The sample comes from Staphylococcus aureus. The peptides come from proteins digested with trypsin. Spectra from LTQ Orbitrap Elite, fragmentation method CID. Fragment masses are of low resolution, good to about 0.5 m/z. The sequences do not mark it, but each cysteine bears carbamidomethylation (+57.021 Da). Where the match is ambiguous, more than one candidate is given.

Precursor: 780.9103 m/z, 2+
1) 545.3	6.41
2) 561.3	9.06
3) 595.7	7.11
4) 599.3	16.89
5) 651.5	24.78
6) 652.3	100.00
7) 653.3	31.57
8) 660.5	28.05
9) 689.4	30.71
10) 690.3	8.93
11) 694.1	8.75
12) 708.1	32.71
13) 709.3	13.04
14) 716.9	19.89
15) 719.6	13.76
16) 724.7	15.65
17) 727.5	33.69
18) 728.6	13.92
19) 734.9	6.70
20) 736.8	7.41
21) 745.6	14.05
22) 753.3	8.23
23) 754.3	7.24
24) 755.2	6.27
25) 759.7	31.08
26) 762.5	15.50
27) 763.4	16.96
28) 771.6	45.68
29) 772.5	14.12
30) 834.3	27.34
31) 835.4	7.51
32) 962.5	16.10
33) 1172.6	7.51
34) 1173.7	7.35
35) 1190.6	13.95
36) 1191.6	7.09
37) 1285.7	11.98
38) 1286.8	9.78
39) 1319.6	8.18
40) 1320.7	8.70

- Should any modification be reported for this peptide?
  Yes, namely methylation on E6.

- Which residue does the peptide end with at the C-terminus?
  Lysine [K].

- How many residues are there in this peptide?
  It contains 12 residues.

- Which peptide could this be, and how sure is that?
  LKECCE[+14.0157]KPLLEK
Chance of being right: 90%

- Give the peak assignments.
  595.7 is y9^2, 599.3 is y5, 651.5 is y10-H2O^2, 660.5 is y10^2, 708.1 is b11^2, 724.7 is y11^2, 727.5 is y6, 728.6 is y6+i, 771.6 is parent-H2O^2, 834.3 is b6, 835.4 is b6+i, 962.5 is b7, 1190.6 is y9, 1191.6 is y9+i, 1285.7 is b10, 1286.8 is b10+i, 1319.6 is y10

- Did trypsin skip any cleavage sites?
  1 left uncut: after K2.

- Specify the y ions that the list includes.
  y5, y6, y9, y10 and y11.